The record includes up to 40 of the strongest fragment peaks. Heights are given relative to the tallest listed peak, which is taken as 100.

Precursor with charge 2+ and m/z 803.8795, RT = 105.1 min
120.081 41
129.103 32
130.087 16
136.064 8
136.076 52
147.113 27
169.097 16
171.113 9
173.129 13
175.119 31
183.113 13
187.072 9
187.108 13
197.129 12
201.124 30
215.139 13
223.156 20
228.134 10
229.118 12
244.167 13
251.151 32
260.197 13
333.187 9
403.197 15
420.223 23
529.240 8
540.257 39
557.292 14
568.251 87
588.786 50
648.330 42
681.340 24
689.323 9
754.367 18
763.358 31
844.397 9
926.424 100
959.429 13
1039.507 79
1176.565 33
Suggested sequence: (pyro)-QGYVHLYDVESGTR 99%
Modifications: cyclisation to pyroglutamate on the N-terminus
Chemical formula: C71H103N19O24
Precursor mass error: +1.3 ppm
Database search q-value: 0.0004
Source protein: Probable clathrin heavy chain 1 (chc-1, P34574)
Residues: 277-290
Protein's organism: Caenorhabditis elegans
Residues whose order the peaks leave open: Q1-V4, V9-E10, G12-T13
Fragment annotation:
mz,ion
136.076,Y immonium
175.119,y1
201.124,int(VE-CO)
223.156,int(HL-CO)
229.118,int(VE)
251.151,int(HL)
333.187,y3
403.197,y4-NH3
420.223,y4
529.240,int(HLYD)
540.257,a5
568.251,b5
588.786,y10^2
648.330,y6
681.340,b6
763.358,y7
844.397,b7
926.424,y8
959.429,b8
1039.507,y9
1176.565,y10

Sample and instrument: Species listed for the study: Caenorhabditis elegans and Homo sapiens. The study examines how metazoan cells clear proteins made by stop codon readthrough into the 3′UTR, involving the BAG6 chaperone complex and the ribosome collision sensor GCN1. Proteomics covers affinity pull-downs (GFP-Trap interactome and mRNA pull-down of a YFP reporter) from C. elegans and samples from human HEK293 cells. The digest was prepared with trypsin. The measurements used Q Exactive HF as the mass spectrometer and HCD for fragmentation.